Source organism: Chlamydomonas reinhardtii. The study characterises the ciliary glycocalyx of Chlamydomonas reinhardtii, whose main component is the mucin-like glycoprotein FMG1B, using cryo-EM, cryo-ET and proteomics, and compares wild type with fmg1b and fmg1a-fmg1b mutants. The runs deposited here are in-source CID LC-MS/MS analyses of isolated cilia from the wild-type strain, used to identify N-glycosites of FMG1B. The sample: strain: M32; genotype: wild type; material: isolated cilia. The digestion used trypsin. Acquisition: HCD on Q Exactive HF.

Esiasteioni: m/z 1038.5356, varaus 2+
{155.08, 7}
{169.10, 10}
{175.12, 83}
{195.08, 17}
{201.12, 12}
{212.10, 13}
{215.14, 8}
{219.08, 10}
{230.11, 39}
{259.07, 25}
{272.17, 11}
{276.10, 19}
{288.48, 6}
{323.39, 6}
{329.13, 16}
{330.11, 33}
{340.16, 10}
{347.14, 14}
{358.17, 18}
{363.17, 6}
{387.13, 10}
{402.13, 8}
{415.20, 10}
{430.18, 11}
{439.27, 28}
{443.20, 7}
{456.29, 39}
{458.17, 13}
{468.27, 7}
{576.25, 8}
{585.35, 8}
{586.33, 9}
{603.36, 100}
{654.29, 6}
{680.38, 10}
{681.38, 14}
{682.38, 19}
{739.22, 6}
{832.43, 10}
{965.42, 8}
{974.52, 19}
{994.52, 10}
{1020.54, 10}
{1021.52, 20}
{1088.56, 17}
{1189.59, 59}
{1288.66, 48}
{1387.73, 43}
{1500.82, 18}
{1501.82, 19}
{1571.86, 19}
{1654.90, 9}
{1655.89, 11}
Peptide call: TQQM(+15.99)ALVVTNAANDFPALR (0.99)
Modifications: oxidation on M4 | Formula: C89H146N26O29S | Intensity explained: 69% | Backbone bonds with an ion: 13 of 18 | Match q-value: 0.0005 | Measured neutral mass: 2075.057 Da | Order not fixed by the main ion series: T1-Q2, N13-D14, P16-L18
Ions assigned:
- internal PA, 169.10
- y1, 175.12
- internal VT, 201.12
- b2-H2O, 212.10
- internal M(+15.99)A, 219.08
- b2, 230.11
- internal QM(+15.99), 276.10
- b3-H2O, 340.16
- internal QM(+15.99)A, 347.14
- b3, 358.17
- y4-NH3, 439.27
- y4, 456.29
- b5, 576.25
- y5-NH3, 586.33
- y5, 603.36
- y7, 832.43
- y9, 974.52
- y10, 1088.56
- y11, 1189.59
- y12, 1288.66
- y13, 1387.73
- y14, 1500.82
- y14 iso1, 1501.82
- y15, 1571.86
- y16-CH4SO, 1654.90
- y16-CH4SO iso1, 1655.89